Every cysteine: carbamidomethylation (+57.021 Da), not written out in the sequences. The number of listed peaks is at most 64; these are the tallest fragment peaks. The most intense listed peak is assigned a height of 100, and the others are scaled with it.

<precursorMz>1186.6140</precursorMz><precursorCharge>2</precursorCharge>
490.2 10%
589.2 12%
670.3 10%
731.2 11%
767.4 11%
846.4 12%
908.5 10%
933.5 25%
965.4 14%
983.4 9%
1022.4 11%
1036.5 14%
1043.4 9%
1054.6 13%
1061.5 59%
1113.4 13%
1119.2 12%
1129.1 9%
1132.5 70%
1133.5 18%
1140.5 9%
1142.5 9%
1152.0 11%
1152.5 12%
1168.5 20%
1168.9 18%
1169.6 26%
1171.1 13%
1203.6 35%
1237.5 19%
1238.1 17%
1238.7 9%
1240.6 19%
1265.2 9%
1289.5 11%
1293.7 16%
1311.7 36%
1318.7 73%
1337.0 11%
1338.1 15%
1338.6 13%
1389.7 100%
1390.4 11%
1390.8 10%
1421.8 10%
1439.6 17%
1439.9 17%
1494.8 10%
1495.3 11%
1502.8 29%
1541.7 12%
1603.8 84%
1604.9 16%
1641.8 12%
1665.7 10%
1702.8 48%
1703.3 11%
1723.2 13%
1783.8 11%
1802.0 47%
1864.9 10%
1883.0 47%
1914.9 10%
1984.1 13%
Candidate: SQNQIVVTLADAAQSDAAVTELK
Assignment confidence: almost certain, 99%
Other possibilities: none in contention
Modifications: none; Theoretical neutral mass: 2371.2231 Da; Error: -4.1 ppm; Observed mass: 2371.213 Da; Order taken from the database: S1-Q4, E21-K23
Labelled peaks: 490.2 (y4), 670.3 (b6), 846.4 (y8), 933.5 (y9), 983.4 (b9), 1036.5 (b10-H2O), 1054.6 (b10), 1061.5 (y10), 1132.5 (y11), 1133.5 (y11 isotope), 1169.6 (b11), 1203.6 (y12), 1240.6 (b12), 1293.7 (b13-H2O), 1311.7 (b13), 1318.7 (y13), 1389.7 (y14), 1421.8 (b14-H2O), 1502.8 (y15), 1603.8 (y16), 1604.9 (y16 isotope), 1641.8 (b16), 1702.8 (y17), 1783.8 (b18), 1802.0 (y18), 1864.9 (b19-H2O), 1883.0 (b19), 1914.9 (y19), 1984.1 (b20)

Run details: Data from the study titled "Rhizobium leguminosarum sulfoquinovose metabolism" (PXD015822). Taxon: Rhizobium cf. leguminosarum. The sample: material: whole cell lysate; treatment: sulfoquinovose. Protein digestion was performed with trypsin. Spectra from LTQ Orbitrap Elite, fragmentation method CID. Fragments were measured at unit resolution, so match them within 0.5 m/z.